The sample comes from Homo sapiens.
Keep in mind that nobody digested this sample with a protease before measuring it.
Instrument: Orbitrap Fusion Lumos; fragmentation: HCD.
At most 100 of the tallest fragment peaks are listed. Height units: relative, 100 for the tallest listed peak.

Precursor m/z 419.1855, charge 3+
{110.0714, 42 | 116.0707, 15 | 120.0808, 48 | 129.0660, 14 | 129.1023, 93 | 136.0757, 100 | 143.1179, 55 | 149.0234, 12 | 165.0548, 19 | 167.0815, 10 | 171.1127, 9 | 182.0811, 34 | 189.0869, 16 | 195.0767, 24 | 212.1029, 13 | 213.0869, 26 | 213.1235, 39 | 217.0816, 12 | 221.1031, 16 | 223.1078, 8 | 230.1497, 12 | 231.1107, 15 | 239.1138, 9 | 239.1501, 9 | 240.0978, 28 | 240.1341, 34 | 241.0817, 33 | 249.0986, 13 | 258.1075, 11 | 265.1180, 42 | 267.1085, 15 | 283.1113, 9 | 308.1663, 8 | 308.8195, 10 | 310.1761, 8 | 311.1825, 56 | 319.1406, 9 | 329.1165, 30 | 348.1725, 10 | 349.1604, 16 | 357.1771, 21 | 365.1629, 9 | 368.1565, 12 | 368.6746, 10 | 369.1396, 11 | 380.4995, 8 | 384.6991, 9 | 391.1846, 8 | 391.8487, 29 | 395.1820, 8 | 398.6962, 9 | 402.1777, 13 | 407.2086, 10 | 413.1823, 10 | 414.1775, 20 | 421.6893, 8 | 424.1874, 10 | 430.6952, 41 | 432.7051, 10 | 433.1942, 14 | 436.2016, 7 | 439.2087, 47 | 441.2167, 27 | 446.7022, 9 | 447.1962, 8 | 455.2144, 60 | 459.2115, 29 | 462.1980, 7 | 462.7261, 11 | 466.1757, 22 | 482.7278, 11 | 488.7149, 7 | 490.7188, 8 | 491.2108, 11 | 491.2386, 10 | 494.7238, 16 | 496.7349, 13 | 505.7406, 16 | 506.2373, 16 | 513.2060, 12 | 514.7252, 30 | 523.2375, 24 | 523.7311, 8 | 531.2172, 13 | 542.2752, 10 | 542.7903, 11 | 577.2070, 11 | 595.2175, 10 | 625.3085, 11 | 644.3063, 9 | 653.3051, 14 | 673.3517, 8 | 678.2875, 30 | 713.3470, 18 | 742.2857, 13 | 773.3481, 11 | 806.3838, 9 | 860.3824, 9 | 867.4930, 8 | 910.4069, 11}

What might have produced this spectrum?
1. QEQKFEHM[Oxidation]Y, 99%

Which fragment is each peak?
H immonium: 110.07
F immonium: 120.08
Y immonium: 136.08
y1: 182.08
b2-H2O: 240.10
b2-NH3: 241.08
b2: 258.11
y2-CH4SO: 265.12
y2: 329.12
b3-H2O: 368.16
b3-NH3: 369.14
y3-CH4SO: 402.18
prec-H2O³⁺: 413.18
internal FEH: 414.18
b7-H2O²⁺: 455.21
y3: 466.18
y7-H2O²⁺: 490.72
y7-NH3²⁺: 491.21
y4-CH4SO: 531.22
internal KFEH: 542.28
y4-H2O: 577.21
y4: 595.22
b5-NH3: 644.31
y5-CH4SO: 678.29
y5: 742.29
b6-NH3: 773.35
y6-CH4SO: 806.38
b7-NH3: 910.41

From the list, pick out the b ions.
b2.